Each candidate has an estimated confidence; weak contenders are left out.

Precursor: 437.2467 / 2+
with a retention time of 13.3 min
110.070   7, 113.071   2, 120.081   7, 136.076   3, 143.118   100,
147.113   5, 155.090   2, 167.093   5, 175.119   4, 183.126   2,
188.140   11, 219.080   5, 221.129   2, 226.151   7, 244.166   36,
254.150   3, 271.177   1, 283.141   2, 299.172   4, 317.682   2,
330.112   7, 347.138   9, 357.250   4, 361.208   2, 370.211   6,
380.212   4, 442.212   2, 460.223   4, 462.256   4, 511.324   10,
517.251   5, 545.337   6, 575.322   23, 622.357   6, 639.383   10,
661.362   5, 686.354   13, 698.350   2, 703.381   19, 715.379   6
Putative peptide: [+57.0215]-IQAM[+15.9949]IPK 90%
Mods: carbamidomethylation on the N-terminus and oxidation on M4
Theoretical neutral mass: 872.4790 Da
Matched intensity: 70%
Cleavages seen: 6 of 6
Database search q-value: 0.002
Measured neutral mass: 872.479 Da
Identified fragments:
110.070   7 "?", 113.071   2 "?", 120.081   7 "?", 136.076   3 "?", 143.118   100 "a(1)",
147.113   5 "y(1)", 155.090   2 "?", 167.093   5 "?", 175.119   4 "?", 183.126   2 "?",
188.140   11 "?", 219.080   5 "int(AM[+15.9949])", 221.129   2 "?", 226.151   7 "?", 244.166   36 "y(2)",
254.150   3 "?", 271.177   1 "a(2)", 283.141   2 "?", 299.172   4 "b(2)", 317.682   2 "?",
330.112   7 "?", 347.138   9 "int(QAM[+15.9949])", 357.250   4 "y(3)", 361.208   2 "?", 370.211   6 "b(3)",
380.212   4 "?", 442.212   2 "?", 460.223   4 "int(QAM[+15.9949]I)", 462.256   4 "?", 511.324   10 "y(5)-CH4SO",
517.251   5 "?", 545.337   6 "?", 575.322   23 "y(5)", 622.357   6 "?", 639.383   10 "y(6)-CH4SO",
661.362   5 "?", 686.354   13 "y(6)-NH3", 698.350   2 "?", 703.381   19 "y(6)", 715.379   6 "?"

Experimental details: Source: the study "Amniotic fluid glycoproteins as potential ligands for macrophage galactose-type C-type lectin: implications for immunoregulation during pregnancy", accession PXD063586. Source species: Homo sapiens. Recorded for this sample: material: amniotic fluid. The proteins underwent trypsin digestion. Run on Orbitrap Exploris 480.